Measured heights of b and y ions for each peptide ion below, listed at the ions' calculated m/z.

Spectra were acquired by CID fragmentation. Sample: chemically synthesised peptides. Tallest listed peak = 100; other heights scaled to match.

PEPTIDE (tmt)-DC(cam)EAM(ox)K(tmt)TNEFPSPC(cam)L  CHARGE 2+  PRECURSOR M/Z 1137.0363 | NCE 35
345.197 [10] b_1+
389.185 [42] y_3+
476.217 [4] y_4+
505.228 [3] b_2+
573.270 [46] y_5+
634.270 [15] b_3+
655.828 [4] b_7++
705.307 [11] b_4+
712.849 [9] b_8++
720.339 [27] y_6+
777.371 [43] b_9++
820.405 [12] y_12++
849.381 [3] y_7+
850.905 [86] b_10++
852.343 [21] b_5+
899.431 [10] b_11++
942.947 [100] b_12++
963.424 [2] y_8+
964.941 [5] y_14++
991.474 [5] b_13++
1064.472 [4] y_9+
1071.489 [47] b_14++
1209.601 [7] b_6+
1310.648 [7] b_7+
1421.730 [6] y_10+
1424.691 [9] b_8+
1553.734 [25] b_9+
1568.765 [3] y_11+
1639.802 [8] y_12+
1700.802 [56] b_10+
1884.887 [10] b_12+
1928.875 [5] y_14+

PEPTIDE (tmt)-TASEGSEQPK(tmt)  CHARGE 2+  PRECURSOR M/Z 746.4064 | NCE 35
331.218 [15] b_1+
376.276 [14] y_1+
402.255 [13] b_2+
473.328 [100] y_2+
489.287 [13] b_3+
581.301 [1] y_9++
601.387 [24] y_3+
618.330 [36] b_4+
675.351 [7] b_5+
730.430 [12] y_4+
762.383 [11] b_6+
817.462 [11] y_5+
874.483 [39] y_6+
891.426 [50] b_7+
1003.526 [7] y_7+
1019.484 [67] b_8+
1090.558 [23] y_8+
1116.537 [3] b_9+
1161.595 [18] y_9+

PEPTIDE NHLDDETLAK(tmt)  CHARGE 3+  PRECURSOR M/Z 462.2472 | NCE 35
224.160 [2] y_2++
280.702 [12] y_3++
331.226 [3] y_4++
376.276 [49] y_1+
395.747 [2] y_5++
413.172 [8] b_7++
447.313 [100] y_2+
469.714 [22] b_8++
505.233 [52] b_9++
560.397 [4] y_3+
595.247 [1] b_5+
724.290 [3] b_6+
825.337 [18] b_7+
938.421 [2] b_8+

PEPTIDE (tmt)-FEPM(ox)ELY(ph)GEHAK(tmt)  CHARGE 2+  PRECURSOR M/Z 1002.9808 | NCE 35
376.276 [50] y_1+
377.239 [26] b_1+
447.313 [20] y_2+
506.281 [100] b_2+
507.236 [17] y_6++
563.778 [1] y_7++
584.372 [25] y_3+
603.334 [8] b_3+
628.300 [4] y_8++
701.817 [6] y_9++
713.414 [3] y_4+
750.369 [16] b_4+
770.436 [21] y_5+
779.828 [5] b_10++
814.865 [23] y_11++
815.347 [25] b_11++
879.412 [25] b_5+
992.496 [7] b_6+
1013.465 [6] y_6+
1126.550 [16] y_7+
1235.526 [12] b_7+
1255.592 [2] y_8+
1292.547 [5] b_8+
1402.628 [9] y_9+
1421.590 [13] b_9+
1499.680 [60] y_10+
1558.649 [12] b_10+
1628.723 [11] y_11+
1629.686 [24] b_11+

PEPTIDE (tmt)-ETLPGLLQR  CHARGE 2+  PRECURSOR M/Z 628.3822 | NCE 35
303.178 [2] y_2+
359.213 [37] b_1+
398.756 [8] y_7++
416.262 [14] y_3+
460.260 [46] b_2+
529.346 [18] y_4+
573.345 [90] b_3+
586.367 [6] y_5+
670.397 [3] b_4+
683.420 [100] y_6+
727.419 [28] b_5+
796.504 [27] y_7+
840.503 [67] b_6+
897.552 [59] y_8+
953.587 [46] b_7+
1081.646 [28] b_8+

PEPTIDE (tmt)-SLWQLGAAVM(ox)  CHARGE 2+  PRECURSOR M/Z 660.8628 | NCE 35
265.122 [43] y_2+
336.159 [43] y_3+
407.196 [9] y_4+
430.286 [4] b_2+
464.217 [28] y_5+
577.301 [30] y_6+
616.366 [15] b_3+
705.360 [13] y_7+
744.424 [35] b_4+
857.508 [48] b_5+
891.439 [4] y_8+
914.530 [15] b_6+
985.567 [100] b_7+
1056.604 [98] b_8+
1155.672 [93] b_9+